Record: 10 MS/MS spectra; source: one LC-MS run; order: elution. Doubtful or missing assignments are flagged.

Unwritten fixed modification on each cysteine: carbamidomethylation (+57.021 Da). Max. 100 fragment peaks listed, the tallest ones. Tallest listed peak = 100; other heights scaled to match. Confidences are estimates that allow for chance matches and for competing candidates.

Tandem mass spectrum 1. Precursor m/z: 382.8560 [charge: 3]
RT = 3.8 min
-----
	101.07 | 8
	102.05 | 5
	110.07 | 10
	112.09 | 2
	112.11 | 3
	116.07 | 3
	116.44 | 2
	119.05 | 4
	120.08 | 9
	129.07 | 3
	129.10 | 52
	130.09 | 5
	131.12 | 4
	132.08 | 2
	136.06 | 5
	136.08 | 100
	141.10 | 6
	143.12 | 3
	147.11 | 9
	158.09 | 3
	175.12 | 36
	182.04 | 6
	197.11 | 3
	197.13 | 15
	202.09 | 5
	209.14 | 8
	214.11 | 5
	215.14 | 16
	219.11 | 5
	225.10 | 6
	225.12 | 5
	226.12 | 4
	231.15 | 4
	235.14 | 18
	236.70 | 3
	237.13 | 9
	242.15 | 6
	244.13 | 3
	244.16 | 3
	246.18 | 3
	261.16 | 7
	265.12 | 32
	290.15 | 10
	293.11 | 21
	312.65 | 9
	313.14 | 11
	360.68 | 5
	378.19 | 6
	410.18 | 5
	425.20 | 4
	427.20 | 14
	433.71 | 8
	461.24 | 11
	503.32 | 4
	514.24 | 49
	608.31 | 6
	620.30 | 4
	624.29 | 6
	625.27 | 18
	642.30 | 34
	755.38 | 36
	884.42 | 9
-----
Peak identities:
| m/z | ion |
|---|---|
| 175.12 | y1 |
| 290.15 | y2 |
| 427.20 | y3 |
| 214.11 | y3²⁺ |
| 514.24 | y4 |
| 642.30 | y5 |
| 755.38 | y6 |
| 378.19 | y6²⁺ |
| 884.42 | y7 |
| 158.09 | y1-NH3 |
| 410.18 | y3-NH3 |
| 624.29 | y5-H2O |
| 625.27 | y5-NH3 |
| 312.65 | y5-H2O²⁺ |
| 313.14 | y5-NH3²⁺ |
| 433.71 | y7-H2O²⁺ |
| 235.14 | a2 |
| 225.10 | internal-SH |
| 242.15 | internal-LQ |
| 265.12 | internal-YE-CO |
| 293.11 | internal-YE |
| 101.07 | imm Q |
| 102.05 | imm E |
| 110.07 | imm H |
| 112.09 | imm R-NH3 |
| 136.08 | imm Y |
Suggested sequence: VYELQSHDR 0.99
Mass error: -0.3 ppm

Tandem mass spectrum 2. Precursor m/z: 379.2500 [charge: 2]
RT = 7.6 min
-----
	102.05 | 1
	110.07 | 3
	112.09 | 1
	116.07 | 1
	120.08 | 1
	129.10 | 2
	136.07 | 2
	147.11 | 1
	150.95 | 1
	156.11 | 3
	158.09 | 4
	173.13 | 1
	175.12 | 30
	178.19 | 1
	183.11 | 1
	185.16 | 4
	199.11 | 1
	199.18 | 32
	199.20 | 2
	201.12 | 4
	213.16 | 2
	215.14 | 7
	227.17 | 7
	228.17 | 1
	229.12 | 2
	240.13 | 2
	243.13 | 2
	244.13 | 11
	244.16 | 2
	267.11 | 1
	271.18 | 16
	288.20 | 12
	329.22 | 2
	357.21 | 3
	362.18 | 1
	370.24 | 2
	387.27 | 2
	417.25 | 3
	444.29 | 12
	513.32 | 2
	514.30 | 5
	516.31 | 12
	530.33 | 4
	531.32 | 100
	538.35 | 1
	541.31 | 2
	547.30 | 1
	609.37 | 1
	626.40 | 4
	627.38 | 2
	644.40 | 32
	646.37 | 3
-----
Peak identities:
| m/z | ion |
|---|---|
| 175.12 | y1 |
| 288.20 | y2 |
| 387.27 | y3 |
| 444.29 | y4 |
| 531.32 | y5 |
| 644.40 | y6 |
| 227.17 | b2 |
| 158.09 | y1-NH3 |
| 271.18 | y2-NH3 |
| 513.32 | y5-H2O |
| 514.30 | y5-NH3 |
| 626.40 | y6-H2O |
| 627.38 | y6-NH3 |
| 199.18 | a2 |
| 370.24 | prec-H2O²⁺ |
| 173.13 | internal-LS-CO |
| 183.11 | internal-LS-H2O |
| 185.16 | internal-VI-CO |
| 201.12 | internal-LS |
| 213.16 | internal-VI |
| 244.13 | internal-SGV |
| 357.21 | internal-LSGV |
| 112.09 | imm R-NH3 |
Suggested sequence: ILSGVIR 0.95
Mass error: -0.4 ppm

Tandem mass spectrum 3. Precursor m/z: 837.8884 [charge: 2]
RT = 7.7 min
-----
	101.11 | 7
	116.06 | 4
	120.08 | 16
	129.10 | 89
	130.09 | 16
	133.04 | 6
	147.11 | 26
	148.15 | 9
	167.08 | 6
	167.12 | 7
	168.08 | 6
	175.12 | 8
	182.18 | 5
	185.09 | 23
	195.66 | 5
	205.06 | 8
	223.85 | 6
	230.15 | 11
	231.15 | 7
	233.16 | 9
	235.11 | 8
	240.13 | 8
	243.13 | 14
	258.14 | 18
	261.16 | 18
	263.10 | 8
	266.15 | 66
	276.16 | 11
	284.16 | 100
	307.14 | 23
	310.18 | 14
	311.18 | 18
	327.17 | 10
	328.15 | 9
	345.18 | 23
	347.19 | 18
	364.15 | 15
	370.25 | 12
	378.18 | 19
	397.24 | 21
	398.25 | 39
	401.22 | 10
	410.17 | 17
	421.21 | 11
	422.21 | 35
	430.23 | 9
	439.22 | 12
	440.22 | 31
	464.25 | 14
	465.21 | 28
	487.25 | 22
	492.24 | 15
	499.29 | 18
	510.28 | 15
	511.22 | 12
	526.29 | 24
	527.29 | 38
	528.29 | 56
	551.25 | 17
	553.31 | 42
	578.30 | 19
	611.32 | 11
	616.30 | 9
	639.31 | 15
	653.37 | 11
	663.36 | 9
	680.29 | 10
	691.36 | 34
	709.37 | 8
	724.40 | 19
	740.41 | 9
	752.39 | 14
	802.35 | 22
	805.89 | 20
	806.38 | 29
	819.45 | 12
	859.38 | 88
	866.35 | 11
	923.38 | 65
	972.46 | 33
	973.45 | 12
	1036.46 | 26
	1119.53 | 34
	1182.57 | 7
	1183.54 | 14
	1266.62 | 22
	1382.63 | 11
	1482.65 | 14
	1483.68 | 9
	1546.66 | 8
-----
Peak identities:
| m/z | ion |
|---|---|
| 147.11 | y1 |
| 276.16 | y2 |
| 347.19 | y3 |
| 551.25 | y5 |
| 680.29 | y6 |
| 866.35 | y8 |
| 923.38 | y9 |
| 1036.46 | y10 |
| 1183.54 | y11 |
| 1546.66 | y14 |
| 230.15 | b2 |
| 345.18 | b3 |
| 492.24 | b4 |
| 639.31 | b5 |
| 752.39 | b6 |
| 129.10 | y1-H2O |
| 130.09 | y1-NH3 |
| 258.14 | y2-H2O |
| 430.23 | y4-CH4SO |
| 487.25 | y5-CH4SO |
| 802.35 | y8-CH4SO |
| 859.38 | y9-CH4SO |
| 972.46 | y10-CH4SO |
| 1119.53 | y11-CH4SO |
| 327.17 | b3-H2O |
| 328.15 | b3-NH3 |
| 101.11 | a1 |
| 464.25 | a4 |
| 611.32 | a5 |
| 724.40 | a6 |
| 805.89 | prec-CH4SO²⁺ |
| 364.15 | internal-TDF |
| 410.17 | internal-DFF |
| 511.22 | internal-TDFF |
| 120.08 | imm F |
| 806.38 | prec-CH4SO²⁺ 13C |
Suggested sequence: KTDFFIGGEEGM[Oxidation]AEK 0.99
Mass error: +0.9 ppm

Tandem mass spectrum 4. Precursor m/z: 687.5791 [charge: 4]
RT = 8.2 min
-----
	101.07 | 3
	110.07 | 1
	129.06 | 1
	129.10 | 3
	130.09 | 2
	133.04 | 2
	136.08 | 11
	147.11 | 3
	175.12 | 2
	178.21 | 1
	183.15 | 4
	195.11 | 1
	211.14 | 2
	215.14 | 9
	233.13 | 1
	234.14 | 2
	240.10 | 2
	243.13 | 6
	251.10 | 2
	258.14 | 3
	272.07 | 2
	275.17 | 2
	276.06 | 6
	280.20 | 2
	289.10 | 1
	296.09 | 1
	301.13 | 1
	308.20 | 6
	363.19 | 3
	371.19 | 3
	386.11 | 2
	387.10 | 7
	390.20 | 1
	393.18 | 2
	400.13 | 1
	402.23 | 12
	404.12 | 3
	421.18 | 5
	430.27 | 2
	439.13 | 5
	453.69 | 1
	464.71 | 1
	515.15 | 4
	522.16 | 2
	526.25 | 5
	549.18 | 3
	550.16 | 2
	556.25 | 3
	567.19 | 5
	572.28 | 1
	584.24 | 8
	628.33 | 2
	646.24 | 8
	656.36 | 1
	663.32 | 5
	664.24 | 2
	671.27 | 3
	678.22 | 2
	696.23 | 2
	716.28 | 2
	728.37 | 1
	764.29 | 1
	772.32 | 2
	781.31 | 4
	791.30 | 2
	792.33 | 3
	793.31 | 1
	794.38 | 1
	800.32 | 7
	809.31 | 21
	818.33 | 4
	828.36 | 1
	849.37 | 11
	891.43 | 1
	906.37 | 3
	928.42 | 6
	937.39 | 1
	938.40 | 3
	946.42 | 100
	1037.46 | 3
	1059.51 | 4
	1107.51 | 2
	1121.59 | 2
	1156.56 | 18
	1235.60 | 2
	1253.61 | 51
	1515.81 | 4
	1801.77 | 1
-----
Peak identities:
| m/z | ion |
|---|---|
| 147.11 | y1 |
| 234.14 | y2 |
| 430.27 | y4 |
| 656.36 | y6 |
| 1121.59 | y10 |
| 1515.81 | y14 |
| 301.13 | b5²⁺ |
| 716.28 | b6 |
| 129.10 | y1-H2O |
| 130.09 | y1-NH3 |
| 1037.46 | b18-H2O²⁺ |
| 101.07 | imm Q |
| 110.07 | imm H |
| 133.04 | imm C(cam) |
Suggested sequence: NKQDDDLNCEPLSPHNITPEPVSK 0.90
Mass error: +0.2 ppm

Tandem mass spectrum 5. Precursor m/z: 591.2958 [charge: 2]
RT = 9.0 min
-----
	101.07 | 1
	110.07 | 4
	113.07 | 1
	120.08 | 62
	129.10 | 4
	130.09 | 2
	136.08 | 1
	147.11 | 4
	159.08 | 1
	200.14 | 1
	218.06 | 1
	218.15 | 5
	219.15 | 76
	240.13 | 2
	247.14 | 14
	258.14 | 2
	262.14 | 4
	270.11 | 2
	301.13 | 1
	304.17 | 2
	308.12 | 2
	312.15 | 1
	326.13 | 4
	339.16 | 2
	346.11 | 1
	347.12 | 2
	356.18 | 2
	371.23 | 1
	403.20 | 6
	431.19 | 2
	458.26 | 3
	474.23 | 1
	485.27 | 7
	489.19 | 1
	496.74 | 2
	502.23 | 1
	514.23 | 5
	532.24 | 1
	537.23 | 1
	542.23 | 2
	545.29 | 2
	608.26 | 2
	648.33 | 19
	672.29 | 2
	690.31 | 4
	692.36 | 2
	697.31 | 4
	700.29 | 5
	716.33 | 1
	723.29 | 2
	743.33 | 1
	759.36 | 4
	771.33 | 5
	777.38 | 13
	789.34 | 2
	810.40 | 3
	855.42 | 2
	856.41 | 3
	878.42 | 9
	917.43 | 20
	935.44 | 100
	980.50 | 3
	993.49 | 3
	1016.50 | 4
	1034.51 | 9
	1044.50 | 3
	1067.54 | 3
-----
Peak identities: no assignments
Suggested sequence: unidentified

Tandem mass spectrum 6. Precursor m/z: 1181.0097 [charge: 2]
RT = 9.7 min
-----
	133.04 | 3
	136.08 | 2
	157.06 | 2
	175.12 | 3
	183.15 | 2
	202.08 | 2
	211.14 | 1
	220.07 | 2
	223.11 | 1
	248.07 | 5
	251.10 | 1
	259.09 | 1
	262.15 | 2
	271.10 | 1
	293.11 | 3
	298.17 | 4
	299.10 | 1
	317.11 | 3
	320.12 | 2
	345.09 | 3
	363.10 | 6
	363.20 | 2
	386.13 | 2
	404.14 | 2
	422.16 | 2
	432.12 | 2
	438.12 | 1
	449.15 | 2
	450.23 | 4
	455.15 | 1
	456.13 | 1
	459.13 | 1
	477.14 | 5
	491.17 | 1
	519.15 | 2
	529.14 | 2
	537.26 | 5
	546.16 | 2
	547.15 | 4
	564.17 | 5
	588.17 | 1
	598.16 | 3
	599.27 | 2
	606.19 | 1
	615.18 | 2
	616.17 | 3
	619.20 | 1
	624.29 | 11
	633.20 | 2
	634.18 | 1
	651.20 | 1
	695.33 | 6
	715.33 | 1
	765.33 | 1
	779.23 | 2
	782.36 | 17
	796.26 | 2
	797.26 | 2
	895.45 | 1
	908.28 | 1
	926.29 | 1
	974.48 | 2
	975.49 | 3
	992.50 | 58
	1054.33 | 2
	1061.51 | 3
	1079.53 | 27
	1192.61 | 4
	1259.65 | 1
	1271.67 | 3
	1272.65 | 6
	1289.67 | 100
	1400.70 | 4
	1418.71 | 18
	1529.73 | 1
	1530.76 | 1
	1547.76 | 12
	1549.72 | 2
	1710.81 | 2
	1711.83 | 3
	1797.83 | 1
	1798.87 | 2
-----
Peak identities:
| m/z | ion |
|---|---|
| 175.12 | y1 |
| 262.15 | y2 |
| 363.20 | y3 |
| 450.23 | y4 |
| 537.26 | y5 |
| 624.29 | y6 |
| 695.33 | y7 |
| 782.36 | y8 |
| 895.45 | y9 |
| 992.50 | y10 |
| 1079.53 | y11 |
| 1192.61 | y12 |
| 1289.67 | y13 |
| 1418.71 | y14 |
| 1547.76 | y15 |
| 1710.81 | y16 |
| 1797.83 | y17 |
| 248.07 | b2 |
| 363.10 | b3 |
| 477.14 | b4 |
| 564.17 | b5 |
| 651.20 | b6 |
| 765.33 | y8-NH3 |
| 974.48 | y10-H2O |
| 1061.51 | y11-H2O |
| 1271.67 | y13-H2O |
| 1272.65 | y13-NH3 |
| 1400.70 | y14-H2O |
| 1529.73 | y15-H2O |
| 345.09 | b3-H2O |
| 459.13 | b4-H2O |
| 546.16 | b5-H2O |
| 547.15 | b5-NH3 |
| 633.20 | b6-H2O |
| 796.26 | b7-H2O |
| 926.29 | b8-NH3 |
| 133.04 | a1 |
| 220.07 | a2 |
| 449.15 | a4 |
| 183.15 | internal-PL-CO |
| 202.08 | internal-NS |
| 211.14 | internal-PL |
| 223.11 | internal-SY-CO |
| 251.10 | internal-SY |
| 259.09 | internal-EE |
| 293.11 | internal-YE |
| 298.17 | internal-PLS |
| 299.10 | internal-SDN-H2O |
| 317.11 | internal-SDN |
| 404.14 | internal-SDNS |
| 422.16 | internal-YEE |
| 136.08 | imm Y |
Suggested sequence: CSDNSSYEEPLSPISASSSTSR 0.99
Mass error: -1.1 ppm

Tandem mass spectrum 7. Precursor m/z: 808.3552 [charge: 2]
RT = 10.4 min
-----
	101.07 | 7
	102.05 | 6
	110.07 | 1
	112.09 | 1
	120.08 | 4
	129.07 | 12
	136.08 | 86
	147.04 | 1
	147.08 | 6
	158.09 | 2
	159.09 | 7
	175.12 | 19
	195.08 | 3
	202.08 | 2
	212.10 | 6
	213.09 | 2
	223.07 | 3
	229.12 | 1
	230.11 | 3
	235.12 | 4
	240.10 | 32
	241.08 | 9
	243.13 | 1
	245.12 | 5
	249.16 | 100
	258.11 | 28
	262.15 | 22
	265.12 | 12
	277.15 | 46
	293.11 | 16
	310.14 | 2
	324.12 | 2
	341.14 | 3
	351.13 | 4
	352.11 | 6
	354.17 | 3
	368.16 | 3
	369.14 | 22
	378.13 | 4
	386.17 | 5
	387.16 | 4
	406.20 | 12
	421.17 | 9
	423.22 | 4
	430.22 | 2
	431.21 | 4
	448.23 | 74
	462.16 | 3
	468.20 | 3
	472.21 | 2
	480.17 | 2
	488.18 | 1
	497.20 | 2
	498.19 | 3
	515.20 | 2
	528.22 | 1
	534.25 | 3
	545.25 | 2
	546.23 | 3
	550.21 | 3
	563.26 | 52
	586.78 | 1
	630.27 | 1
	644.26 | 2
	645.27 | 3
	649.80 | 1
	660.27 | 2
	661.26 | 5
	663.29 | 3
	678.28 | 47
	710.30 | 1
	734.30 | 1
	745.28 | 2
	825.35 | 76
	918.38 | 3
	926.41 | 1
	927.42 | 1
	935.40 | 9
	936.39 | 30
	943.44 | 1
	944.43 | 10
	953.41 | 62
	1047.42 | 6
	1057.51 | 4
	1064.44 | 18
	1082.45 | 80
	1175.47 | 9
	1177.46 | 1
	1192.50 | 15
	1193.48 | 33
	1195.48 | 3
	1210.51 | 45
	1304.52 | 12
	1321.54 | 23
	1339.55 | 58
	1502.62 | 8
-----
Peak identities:
| m/z | ion |
|---|---|
| 175.12 | y1 |
| 262.15 | y2 |
| 448.23 | y3 |
| 563.26 | y4 |
| 678.28 | y5 |
| 825.35 | y6 |
| 953.41 | y7 |
| 1082.45 | y8 |
| 1210.51 | y9 |
| 1339.55 | y10 |
| 1502.62 | y11 |
| 277.15 | b2 |
| 406.20 | b3 |
| 534.25 | b4 |
| 663.29 | b5 |
| 158.09 | y1-NH3 |
| 245.12 | y2-NH3 |
| 430.22 | y3-H2O |
| 431.21 | y3-NH3 |
| 545.25 | y4-H2O |
| 546.23 | y4-NH3 |
| 660.27 | y5-H2O |
| 661.26 | y5-NH3 |
| 935.40 | y7-H2O |
| 936.39 | y7-NH3 |
| 468.20 | y7-H2O²⁺ |
| 1064.44 | y8-H2O |
| 1192.50 | y9-H2O |
| 1193.48 | y9-NH3 |
| 1321.54 | y10-H2O |
| 249.16 | a2 |
| 230.11 | internal-EQ-CO |
| 240.10 | internal-EQ-H2O |
| 258.11 | internal-EQ |
| 265.12 | internal-YE-CO |
| 293.11 | internal-YE |
| 368.16 | internal-QEQ-H2O |
| 378.13 | internal-FDD |
| 386.17 | internal-QEQ |
| 421.17 | internal-YEQ |
| 515.20 | internal-EQEQ |
| 550.21 | internal-YEQE |
| 101.07 | imm Q |
| 102.05 | imm E |
| 112.09 | imm R-NH3 |
| 120.08 | imm F |
| 136.08 | imm Y |
| 159.09 | imm W |
Suggested sequence: LYEQEQFDDWSR 0.99
Mass error: +0.5 ppm

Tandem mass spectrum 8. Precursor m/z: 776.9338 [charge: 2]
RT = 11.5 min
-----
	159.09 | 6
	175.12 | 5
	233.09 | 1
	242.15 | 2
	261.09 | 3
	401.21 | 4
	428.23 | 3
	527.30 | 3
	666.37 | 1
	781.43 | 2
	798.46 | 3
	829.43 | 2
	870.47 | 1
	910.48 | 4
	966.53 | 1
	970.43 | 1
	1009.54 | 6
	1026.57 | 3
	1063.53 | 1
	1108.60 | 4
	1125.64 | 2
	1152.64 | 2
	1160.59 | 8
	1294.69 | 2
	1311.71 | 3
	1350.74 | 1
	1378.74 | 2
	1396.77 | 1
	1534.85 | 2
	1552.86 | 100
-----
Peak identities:
| m/z | ion |
|---|---|
| 175.12 | y1 |
| 401.21 | y3 |
| 798.46 | y6 |
| 1026.57 | y8 |
| 1125.64 | y9 |
| 1311.71 | y10 |
| 242.15 | b3 |
| 428.23 | b4 |
| 527.30 | b5 |
| 1152.64 | b10 |
| 1378.74 | b12 |
| 781.43 | y6-NH3 |
| 910.48 | y7-NH3 |
| 1009.54 | y8-NH3 |
| 1108.60 | y9-NH3 |
| 1294.69 | y10-NH3 |
| 1350.74 | a12 |
| 1552.86 | prec |
| 159.09 | imm W |
Suggested sequence: GALWVVEQLRPER 0.99
Mass error: +0.6 ppm

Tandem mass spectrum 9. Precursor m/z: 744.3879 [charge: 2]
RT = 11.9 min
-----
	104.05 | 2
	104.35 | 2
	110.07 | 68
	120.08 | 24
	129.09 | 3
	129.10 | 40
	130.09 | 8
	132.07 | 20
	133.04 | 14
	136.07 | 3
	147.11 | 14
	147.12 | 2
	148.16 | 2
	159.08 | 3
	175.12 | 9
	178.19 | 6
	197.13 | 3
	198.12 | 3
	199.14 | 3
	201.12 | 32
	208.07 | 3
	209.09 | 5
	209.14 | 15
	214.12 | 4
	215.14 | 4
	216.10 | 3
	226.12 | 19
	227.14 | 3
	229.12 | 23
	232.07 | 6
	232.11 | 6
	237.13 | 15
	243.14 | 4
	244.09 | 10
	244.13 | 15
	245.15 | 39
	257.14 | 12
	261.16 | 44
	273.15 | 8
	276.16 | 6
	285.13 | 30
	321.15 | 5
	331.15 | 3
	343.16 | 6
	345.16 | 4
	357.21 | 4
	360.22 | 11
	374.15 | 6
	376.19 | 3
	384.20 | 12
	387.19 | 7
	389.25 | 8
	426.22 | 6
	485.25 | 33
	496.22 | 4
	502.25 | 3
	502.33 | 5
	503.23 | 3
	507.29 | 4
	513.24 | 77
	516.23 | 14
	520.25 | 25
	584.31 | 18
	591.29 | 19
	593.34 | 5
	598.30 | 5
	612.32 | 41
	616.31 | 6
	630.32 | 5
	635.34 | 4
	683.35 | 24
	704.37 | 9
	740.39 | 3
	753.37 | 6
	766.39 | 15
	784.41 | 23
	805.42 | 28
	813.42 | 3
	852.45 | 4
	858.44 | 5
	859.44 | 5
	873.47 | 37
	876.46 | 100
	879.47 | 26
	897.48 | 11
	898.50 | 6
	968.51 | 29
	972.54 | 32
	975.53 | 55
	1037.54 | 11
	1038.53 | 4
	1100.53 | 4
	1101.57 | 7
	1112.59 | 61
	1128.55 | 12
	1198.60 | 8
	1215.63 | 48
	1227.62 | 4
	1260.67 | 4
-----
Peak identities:
| m/z | ion |
|---|---|
| 147.11 | y1 |
| 261.16 | y2 |
| 360.22 | y3 |
| 520.25 | y4 |
| 591.29 | y5 |
| 704.37 | y6 |
| 805.42 | y7 |
| 876.46 | y8 |
| 975.53 | y9 |
| 1112.59 | y10 |
| 229.12 | b2 |
| 376.19 | b3 |
| 513.24 | b4 |
| 612.32 | b5 |
| 683.35 | b6 |
| 897.48 | b8 |
| 968.51 | b9 |
| 1128.55 | b10 |
| 1227.62 | b11 |
| 129.10 | y1-H2O |
| 130.09 | y1-NH3 |
| 243.14 | y2-H2O |
| 244.13 | y2-NH3 |
| 503.23 | y4-NH3 |
| 858.44 | y8-H2O |
| 766.39 | b7-H2O |
| 879.47 | b8-H2O |
| 201.12 | a2 |
| 485.25 | a4 |
| 584.31 | a5 |
| 197.13 | internal-TL-H2O |
| 209.14 | internal-HV-CO |
| 214.12 | internal-VN |
| 215.14 | internal-TL |
| 232.07 | internal-AC |
| 237.13 | internal-HV |
| 257.14 | internal-FH-CO |
| 285.13 | internal-FH |
| 345.16 | internal-LAC |
| 357.21 | internal-ATLA |
| 374.15 | internal-CVN |
| 384.20 | internal-FHV |
| 110.07 | imm H |
| 120.08 | imm F |
| 133.04 | imm C(cam) |
| 859.44 | y8-H2O 13C |
Suggested sequence: DIFHVATLACVNK 0.99
Mass error: +0.7 ppm

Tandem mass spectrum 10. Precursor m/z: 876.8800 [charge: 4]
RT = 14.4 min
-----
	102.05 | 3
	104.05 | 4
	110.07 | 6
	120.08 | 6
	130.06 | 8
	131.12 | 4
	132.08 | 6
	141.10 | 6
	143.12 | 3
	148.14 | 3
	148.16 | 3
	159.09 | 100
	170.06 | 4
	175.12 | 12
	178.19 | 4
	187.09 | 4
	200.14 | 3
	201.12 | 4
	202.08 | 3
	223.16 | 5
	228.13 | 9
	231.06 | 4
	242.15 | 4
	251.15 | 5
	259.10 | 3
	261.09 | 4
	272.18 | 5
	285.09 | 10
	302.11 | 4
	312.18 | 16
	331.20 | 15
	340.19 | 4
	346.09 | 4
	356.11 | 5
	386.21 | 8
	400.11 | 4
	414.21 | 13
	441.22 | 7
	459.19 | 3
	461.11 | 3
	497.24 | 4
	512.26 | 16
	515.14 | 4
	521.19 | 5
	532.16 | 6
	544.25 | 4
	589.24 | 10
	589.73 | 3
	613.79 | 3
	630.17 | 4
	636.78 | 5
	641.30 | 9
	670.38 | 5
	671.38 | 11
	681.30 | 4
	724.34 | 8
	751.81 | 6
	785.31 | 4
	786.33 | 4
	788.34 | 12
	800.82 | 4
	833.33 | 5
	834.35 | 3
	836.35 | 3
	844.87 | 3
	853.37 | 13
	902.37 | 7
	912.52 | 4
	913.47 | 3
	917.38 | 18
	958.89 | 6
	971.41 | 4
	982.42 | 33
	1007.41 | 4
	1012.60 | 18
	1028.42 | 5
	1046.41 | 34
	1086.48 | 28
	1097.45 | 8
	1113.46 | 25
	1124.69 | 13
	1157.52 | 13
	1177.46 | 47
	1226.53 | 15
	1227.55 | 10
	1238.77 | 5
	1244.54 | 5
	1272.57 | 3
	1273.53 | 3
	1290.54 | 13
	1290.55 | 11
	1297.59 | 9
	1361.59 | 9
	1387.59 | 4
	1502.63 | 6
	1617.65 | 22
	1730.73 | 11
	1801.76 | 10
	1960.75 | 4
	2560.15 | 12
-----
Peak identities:
| m/z | ion |
|---|---|
| 175.12 | y1 |
| 312.18 | y2 |
| 441.22 | y3 |
| 512.26 | y4 |
| 641.30 | y5 |
| 788.34 | y6 |
| 917.38 | y7 |
| 459.19 | y7²⁺ |
| 1046.41 | y8 |
| 1177.46 | y9 |
| 589.24 | y9²⁺ |
| 1290.55 | y10 |
| 1361.59 | y11 |
| 681.30 | y11²⁺ |
| 2560.15 | y21 |
| 228.13 | b3 |
| 414.21 | b4 |
| 724.34 | y6-CH4SO |
| 982.42 | y8-CH4SO |
| 1028.42 | y8-H2O |
| 1113.46 | y9-CH4SO |
| 1273.53 | y10-NH3 |
| 636.78 | y10-H2O²⁺ |
| 1297.59 | y11-CH4SO |
| 786.33 | y13-H2O²⁺ |
| 1007.41 | b18-NH3²⁺ |
| 200.14 | a3 |
| 231.06 | internal-DD |
| 261.09 | internal-ME |
| 302.11 | internal-WD |
| 346.09 | internal-DDD |
| 521.19 | internal-FEED |
| 102.05 | imm E |
| 104.05 | imm M |
| 110.07 | imm H |
| 120.08 | imm F |
| 159.09 | imm W |
Suggested sequence: GGLWDDDDAPRPSQFEEDLALMEEM[Oxidation]EAEHR 0.90
Mass error: +0.8 ppm

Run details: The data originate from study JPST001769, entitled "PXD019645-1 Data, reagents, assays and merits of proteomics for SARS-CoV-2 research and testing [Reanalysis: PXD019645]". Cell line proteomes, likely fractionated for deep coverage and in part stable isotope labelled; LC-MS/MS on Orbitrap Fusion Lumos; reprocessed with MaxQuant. Protein digestion was performed with trypsin. The mass spectrometer was Orbitrap Fusion Lumos.